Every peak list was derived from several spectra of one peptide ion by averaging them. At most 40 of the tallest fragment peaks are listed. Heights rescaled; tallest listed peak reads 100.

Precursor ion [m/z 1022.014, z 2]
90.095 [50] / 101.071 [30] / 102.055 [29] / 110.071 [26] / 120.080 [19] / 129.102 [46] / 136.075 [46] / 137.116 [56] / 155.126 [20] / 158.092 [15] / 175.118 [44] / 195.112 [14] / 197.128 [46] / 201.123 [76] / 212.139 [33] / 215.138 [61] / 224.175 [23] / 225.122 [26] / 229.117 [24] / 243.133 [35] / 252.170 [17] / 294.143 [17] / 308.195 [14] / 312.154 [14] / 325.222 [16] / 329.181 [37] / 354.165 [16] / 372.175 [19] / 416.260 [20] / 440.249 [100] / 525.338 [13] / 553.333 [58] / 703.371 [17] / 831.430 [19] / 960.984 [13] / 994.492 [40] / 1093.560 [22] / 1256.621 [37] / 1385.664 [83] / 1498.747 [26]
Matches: {"DLM(+57.02)KIEYVYQSAEQLR": "low", "DLMK(+57.02)IEYVYQSAEQLR": "very low"}
The doubt is over which residue is modified.
Fragment ions (top candidate): 101.071 -> Q immonium | 102.055 -> E immonium | 136.075 -> Y immonium | 158.092 -> y1-NH3 | 175.118 -> y1 | 201.123 -> a2 | 229.117 -> b2 | 416.260 -> y3 | 703.371 -> y6 | 831.430 -> y7 | 994.492 -> y8 | 1093.560 -> y9 | 1256.621 -> y10 | 1385.664 -> y11

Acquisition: The sample analysed here came from Escherichia coli. The peptide ions were fragmented by HCD.